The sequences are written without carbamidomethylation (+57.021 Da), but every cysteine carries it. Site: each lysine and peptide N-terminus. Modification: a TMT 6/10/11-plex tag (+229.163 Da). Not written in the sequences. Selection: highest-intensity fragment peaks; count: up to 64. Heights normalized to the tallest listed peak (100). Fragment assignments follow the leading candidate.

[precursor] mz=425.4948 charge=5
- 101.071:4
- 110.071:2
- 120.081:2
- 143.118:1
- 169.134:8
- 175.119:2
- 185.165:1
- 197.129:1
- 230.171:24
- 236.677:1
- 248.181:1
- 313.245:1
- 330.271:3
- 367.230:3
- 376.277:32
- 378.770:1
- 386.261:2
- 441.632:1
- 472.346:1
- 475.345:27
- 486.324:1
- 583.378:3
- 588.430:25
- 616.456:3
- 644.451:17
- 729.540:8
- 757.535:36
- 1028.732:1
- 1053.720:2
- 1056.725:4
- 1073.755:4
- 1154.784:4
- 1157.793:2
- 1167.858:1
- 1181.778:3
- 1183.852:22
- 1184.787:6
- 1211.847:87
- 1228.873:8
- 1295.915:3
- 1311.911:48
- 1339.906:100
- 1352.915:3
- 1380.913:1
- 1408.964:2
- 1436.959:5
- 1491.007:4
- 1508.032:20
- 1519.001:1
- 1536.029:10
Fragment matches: y_1 +K 376.277, y_2 +V 475.345, y_3 +I 588.430, b_2 +GK 644.451, b_3 +L 757.535, b_5 +PK 1211.847, b_6 +Q 1339.906, b_7 +P 1436.959, b_8 +V 1536.029, b_8-17 1519.001, a_2 616.456, a_3 729.540, a_5 1183.852, a_6 1311.911, a_7 1408.964, a_8 1508.032, internal PV-28 169.134, internal PV 197.129, internal KQ 486.324, internal PKQ 583.378, Q immonium 101.071, intact tag 230.171
Candidate sequences:
1. GKLPKQPVIVK (confidence 0.99)
Mods: only the fixed ones
Elemental formula: C89[13C]16H183N19[15N]4O21
Calculated monoisotopic mass: 2122.4377 Da
Precursor error: -0.0 ppm
Explained intensity: 87%
Bonds covered: 8 of 10
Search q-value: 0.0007
Protein: Large ribosomal subunit protein uL15 (RPL27A, P46776)
Protein positions: 115-125
Protein's organism: Homo sapiens
Measured neutral mass: 2122.438 Da
Stretches of unproven order: G1-K2, P4-K5

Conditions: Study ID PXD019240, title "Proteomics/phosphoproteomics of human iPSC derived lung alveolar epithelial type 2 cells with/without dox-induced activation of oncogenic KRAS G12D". Biological source: Homo sapiens. The sample: strain: iPSC line with NKX2-1 GFP and SFTPC tdTomato reporters; material: iPSC-derived alveolar epithelial type 2 cells; genotype: doxycycline-inducible KRAS G12D in AAVS1; extract: whole proteome; tmt mix: doxycycline vs vehicle. The sample was digested using trypsin. Instrument used: Q Exactive HF-X. These are deconvoluted peaks, so an ion of higher charge, the precursor included, can appear at its 1+ m/z.